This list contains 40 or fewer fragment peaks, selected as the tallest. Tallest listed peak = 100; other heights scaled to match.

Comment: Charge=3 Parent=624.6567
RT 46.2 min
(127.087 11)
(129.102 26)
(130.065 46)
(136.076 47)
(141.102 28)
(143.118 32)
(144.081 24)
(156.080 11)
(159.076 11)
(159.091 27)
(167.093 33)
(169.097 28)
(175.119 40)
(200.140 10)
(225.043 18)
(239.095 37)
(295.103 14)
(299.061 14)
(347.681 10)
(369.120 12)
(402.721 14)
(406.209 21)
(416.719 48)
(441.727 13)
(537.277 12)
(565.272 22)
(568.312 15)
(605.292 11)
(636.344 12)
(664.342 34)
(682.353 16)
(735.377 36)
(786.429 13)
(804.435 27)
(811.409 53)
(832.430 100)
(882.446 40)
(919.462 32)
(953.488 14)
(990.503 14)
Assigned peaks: 175.12 = y1, 832.43 = y7, 416.72 = y7(2+), 919.46 = y8, 990.50 = y9, 882.45 = b7, 441.73 = b7(2+), 953.49 = b8, 143.12 = a1
Putative IDs: {"(+57.02)-LM(+15.99)DALKHASNMLGELR": 0.35}
Measured neutral mass: 1870.948 Da

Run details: The sample material stems from Homo sapiens. Sample details: material: lens fiber cells; extract: urea-insoluble fraction; lens region: outer nucleus. Digestion: trypsin. Setup: Q Exactive, HCD.